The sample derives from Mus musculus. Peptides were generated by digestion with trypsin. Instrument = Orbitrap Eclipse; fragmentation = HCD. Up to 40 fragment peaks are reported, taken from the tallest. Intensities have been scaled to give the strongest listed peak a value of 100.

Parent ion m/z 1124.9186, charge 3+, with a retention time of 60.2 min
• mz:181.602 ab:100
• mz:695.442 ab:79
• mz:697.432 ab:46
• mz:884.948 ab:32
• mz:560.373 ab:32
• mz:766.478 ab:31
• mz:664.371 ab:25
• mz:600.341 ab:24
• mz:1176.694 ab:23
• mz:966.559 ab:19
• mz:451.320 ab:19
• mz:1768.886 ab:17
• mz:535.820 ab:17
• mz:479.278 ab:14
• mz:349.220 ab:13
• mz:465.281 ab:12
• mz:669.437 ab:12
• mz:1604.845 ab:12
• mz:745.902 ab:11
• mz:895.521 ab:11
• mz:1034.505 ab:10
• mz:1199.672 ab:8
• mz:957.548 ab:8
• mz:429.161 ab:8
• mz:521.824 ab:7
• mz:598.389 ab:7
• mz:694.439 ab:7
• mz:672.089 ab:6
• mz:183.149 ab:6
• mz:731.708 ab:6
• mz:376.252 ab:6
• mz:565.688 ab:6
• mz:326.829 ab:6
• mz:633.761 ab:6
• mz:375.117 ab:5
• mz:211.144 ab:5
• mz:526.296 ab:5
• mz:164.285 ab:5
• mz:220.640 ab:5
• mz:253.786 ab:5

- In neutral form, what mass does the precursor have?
  Applying (m/z − 1.00728) × 3 yields 3371.734 Da.

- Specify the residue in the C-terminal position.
  Lysine (K)

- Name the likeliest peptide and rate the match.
  [TMTpro]-ALAHPYLEQYYDPSDEPIAEAPFK[TMTpro] [almost certain]

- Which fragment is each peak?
  451.320 y1+; 598.389 y2+; 695.442 y3+; 766.478 y4+; 895.521 y5+; 966.559 y6+; 1176.694 y8+; 1604.845 y12+; 376.252 b1+; 560.373 b3+; 697.432 b4+; 349.220 b4++; 957.548 b6+; 479.278 b6++; 535.820 b7++; 1199.672 b8+; 600.341 b8++; 664.371 b9++; 745.902 b10++; 1768.886 b12+; 884.948 b12++; 1034.505 b15++; 669.437 a4+; 183.149 int(PI-CO); 211.144 int(PI); 429.161 int(PSDE)